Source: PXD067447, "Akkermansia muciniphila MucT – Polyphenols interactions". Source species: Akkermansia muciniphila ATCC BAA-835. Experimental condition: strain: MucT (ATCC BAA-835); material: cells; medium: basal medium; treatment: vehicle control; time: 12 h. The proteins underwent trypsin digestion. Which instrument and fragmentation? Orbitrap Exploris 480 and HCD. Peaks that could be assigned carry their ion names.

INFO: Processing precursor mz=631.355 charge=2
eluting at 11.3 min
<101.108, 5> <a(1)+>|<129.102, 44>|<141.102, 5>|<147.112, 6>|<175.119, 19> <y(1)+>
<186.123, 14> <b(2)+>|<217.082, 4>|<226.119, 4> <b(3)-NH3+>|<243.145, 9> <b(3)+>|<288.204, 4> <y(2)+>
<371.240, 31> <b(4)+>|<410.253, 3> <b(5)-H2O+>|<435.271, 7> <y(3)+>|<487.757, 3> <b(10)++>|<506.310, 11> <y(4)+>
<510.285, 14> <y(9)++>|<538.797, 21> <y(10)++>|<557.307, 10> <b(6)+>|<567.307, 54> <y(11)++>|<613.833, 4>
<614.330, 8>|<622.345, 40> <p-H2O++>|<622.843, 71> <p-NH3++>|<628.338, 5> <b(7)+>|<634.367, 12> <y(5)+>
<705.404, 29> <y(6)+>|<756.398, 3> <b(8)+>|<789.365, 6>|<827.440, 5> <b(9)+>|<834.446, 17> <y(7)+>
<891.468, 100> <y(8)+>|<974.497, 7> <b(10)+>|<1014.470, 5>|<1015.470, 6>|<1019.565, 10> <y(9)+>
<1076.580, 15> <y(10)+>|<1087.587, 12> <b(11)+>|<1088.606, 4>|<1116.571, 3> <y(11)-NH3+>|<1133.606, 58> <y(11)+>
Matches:
  KGGKGEAQAFLR, 99%
Calculated mass: 1260.6939 Da
Matched intensity: 87%
Cleavages seen: 11 of 11
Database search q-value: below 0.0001
From protein: Redoxin domain protein (Amuc_0260, B2UMF4)
Position in protein: 220-231
Taxon: Akkermansia muciniphila
Order not fixed by the main ion series: none